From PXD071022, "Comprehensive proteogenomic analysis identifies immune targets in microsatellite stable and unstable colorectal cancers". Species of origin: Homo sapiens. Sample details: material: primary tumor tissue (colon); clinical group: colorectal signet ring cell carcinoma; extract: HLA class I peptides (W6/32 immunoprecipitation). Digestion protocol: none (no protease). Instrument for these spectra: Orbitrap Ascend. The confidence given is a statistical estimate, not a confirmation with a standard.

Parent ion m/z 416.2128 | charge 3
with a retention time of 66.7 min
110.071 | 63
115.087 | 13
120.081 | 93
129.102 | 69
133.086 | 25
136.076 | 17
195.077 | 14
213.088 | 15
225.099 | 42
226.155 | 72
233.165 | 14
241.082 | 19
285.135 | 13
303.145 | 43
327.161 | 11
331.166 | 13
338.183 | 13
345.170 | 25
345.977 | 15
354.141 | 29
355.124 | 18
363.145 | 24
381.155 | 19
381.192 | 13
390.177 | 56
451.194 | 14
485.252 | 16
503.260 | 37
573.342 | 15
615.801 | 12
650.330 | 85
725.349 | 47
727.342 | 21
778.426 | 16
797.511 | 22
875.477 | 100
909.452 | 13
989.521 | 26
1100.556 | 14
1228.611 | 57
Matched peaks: 110.07 (imm(H)) | 120.08 (imm(F)) | 225.10 (int(SH)) | 226.16 (int(PK)) | 241.08 (b2-17) | 285.14 (y2-18) | 303.15 (y2) | 338.18 (int(LSH)) | 354.14 (b3-18) | 355.12 (b3-17) | 390.18 (y3) | 451.19 (b4-18) | 485.25 (y4-18) | 503.26 (y4) | 573.34 (int(PKFLS)) | 650.33 (y5) | 727.34 (b6-17) | 778.43 (y6) | 875.48 (y7) | 989.52 (y8) | 1100.56 (y9-18)
Peptide: QENPKFLSHF
Match probability: 0.99
Modifications: none
Molecular formula: C58H83N15O16
Calculated mass: 1245.6142 Da
Precursor mass error: +1.9 ppm
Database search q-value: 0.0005
Taxon: Homo sapiens
Measured neutral mass: 1245.617 Da
Order not fixed by the main ion series: Q1-E2, H9-F10